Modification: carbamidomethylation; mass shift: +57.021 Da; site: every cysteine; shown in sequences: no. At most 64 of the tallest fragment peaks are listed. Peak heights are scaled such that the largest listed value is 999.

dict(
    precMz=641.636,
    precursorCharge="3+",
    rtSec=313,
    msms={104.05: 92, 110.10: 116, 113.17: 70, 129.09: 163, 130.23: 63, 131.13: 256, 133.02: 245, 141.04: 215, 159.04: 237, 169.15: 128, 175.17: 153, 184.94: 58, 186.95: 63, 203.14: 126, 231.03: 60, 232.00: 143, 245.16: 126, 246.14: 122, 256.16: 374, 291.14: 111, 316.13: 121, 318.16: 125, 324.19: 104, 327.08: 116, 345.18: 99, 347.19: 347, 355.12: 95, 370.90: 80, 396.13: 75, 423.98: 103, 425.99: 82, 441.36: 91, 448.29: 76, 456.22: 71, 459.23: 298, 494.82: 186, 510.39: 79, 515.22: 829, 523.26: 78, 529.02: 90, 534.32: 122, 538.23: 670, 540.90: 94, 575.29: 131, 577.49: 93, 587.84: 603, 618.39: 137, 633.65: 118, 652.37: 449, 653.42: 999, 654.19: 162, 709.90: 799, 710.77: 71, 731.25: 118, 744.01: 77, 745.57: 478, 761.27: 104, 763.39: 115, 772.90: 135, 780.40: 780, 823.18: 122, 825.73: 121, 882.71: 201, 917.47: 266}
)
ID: GTDCALMVSAHQHPATAR
Posterior probability: 0.99
Modified residues: only the fixed ones
Elemental formula: C78H127N27O26S2
Explained intensity: 67%
Cleavages seen: 13 of 17
Observed mass: 1921.886 Da
Order not shown by the fragments: G1-T2, S9-A10, P14-A15, T16-A17
Fragment matches: {"653.42": "y12++", "515.22": "y5", "709.90": "y13++", "780.40": "y7", "538.23": "y10++", "587.84": "y11++", "745.57": "y14++", "652.37": "y6", "256.16": "b3-H2O", "347.19": "y3", "459.23": "y8++ or b9-H2O++", "917.47": "y8", "131.13": "a2", "159.04": "b2", "141.04": "b2-H2O", "494.82": "y9++ or b10-H2O++", "175.17": "y1", "618.39": "b6", "246.14": "y2 or a3", "825.73": "y15++", "731.25": "b7-H2O", "110.10": "imm(H)", "763.39": "y7-NH3", "104.05": "imm(M)"}

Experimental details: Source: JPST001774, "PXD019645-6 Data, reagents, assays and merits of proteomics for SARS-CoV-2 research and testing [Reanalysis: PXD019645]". The digest was prepared with trypsin. Instrument | Orbitrap Fusion Lumos. Expect fragment mass errors of up to 0.5 m/z.